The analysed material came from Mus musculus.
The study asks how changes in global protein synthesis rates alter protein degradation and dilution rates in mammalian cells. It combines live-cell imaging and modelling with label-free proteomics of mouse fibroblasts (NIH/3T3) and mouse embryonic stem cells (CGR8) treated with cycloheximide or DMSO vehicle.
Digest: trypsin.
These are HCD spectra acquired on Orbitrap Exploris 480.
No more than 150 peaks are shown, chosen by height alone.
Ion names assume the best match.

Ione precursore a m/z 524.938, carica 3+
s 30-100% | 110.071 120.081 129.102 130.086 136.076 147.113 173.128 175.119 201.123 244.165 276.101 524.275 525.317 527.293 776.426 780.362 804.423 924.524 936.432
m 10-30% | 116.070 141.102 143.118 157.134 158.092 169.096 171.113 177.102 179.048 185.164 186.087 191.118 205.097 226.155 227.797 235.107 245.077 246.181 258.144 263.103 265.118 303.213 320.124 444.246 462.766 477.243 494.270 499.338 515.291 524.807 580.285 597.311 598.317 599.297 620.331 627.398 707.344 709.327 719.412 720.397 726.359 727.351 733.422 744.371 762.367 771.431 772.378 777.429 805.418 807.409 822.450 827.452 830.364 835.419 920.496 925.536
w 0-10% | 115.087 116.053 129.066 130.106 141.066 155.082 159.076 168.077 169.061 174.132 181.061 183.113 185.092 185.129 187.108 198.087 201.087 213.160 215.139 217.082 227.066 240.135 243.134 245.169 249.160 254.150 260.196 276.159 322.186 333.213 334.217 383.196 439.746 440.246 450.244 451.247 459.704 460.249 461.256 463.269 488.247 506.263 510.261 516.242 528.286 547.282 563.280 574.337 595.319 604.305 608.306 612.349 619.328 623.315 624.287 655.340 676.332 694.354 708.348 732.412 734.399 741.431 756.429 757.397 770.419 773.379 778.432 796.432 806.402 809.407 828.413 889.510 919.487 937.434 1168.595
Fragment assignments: 120.08 [imm. F] | 129.10 [y1-H2O] | 130.09 [y1-NH3] | 130.11 [y1-H2O isotope] | 147.11 [y1] | 173.13 [a2] | 174.13 [a2 isotope] | 183.11 [b2-H2O] | 201.12 [b2] | 240.14 [b3-H2O] | 258.14 [b3] | 303.21 [y2] | 320.12 [internal GFD] | 462.77 [y8++] | 463.27 [y8++ isotope] | 499.34 [y4] | 527.29 [y9++] | 627.40 [y5] | 756.43 [y6] | 924.52 [y8] | 1168.60 [y10]
Interpretation: SLGFDEPAEQPVRK
Conf.: confident
Explained intensity: 26%
Bonds covered: 10 of 13
Stretches of unproven order: S1-L2, P7-A8, P11-V12